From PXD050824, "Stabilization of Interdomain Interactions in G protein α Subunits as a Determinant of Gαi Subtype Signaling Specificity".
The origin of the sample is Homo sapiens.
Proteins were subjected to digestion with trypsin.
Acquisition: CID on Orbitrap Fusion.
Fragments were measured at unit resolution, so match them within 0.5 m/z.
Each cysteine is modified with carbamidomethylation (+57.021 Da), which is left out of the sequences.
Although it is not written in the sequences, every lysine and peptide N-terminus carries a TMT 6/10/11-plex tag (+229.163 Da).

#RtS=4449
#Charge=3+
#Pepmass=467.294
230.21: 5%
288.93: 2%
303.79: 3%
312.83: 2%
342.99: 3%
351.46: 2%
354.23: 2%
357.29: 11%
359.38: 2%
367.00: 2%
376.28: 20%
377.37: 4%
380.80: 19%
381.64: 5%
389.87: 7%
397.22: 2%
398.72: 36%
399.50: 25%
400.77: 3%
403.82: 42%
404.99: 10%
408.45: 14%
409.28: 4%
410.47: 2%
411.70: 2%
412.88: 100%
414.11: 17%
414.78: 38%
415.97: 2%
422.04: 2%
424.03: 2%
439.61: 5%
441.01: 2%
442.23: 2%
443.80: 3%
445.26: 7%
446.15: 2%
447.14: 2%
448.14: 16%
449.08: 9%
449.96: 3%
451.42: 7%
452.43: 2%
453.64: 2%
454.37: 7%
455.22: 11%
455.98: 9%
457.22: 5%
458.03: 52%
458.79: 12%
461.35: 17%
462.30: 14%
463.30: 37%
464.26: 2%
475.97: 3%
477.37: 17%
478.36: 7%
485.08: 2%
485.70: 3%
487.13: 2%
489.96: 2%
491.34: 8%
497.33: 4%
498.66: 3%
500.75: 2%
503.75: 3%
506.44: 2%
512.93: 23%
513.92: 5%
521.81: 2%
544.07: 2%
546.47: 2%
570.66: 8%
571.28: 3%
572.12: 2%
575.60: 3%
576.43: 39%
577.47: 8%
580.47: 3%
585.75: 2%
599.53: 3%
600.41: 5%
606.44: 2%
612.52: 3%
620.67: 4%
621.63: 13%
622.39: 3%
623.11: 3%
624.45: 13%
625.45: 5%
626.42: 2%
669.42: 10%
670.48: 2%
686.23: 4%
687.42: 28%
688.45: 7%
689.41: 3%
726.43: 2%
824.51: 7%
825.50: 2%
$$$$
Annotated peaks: 376.28 -> y1 | 463.30 -> y2 | 576.43 -> y3 | 357.29 -> y4^2 | 400.77 -> y5^2 | 600.41 -> b4 | 687.42 -> b5 | 824.51 -> b6 | 412.88 -> b6^2 | 512.93 -> b8^2 | 445.26 -> y2-H2O | 669.42 -> b5-H2O | 403.82 -> b6-H2O^2 | 461.35 -> prec-H2O^3 | 377.37 -> y1 isotope | 446.15 -> y2-H2O isotope | 464.26 -> y2 isotope | 577.47 -> y3 isotope | 670.48 -> b5-H2O isotope | 688.45 -> b5 isotope | 825.50 -> b6 isotope
Candidate peptides:
1) LVASSHISK (firm)
Chemical formula: C57[13C]8H112N14[15N]2O17
Calculated mass: 1398.8600 Da
Bonds covered: 5 of 8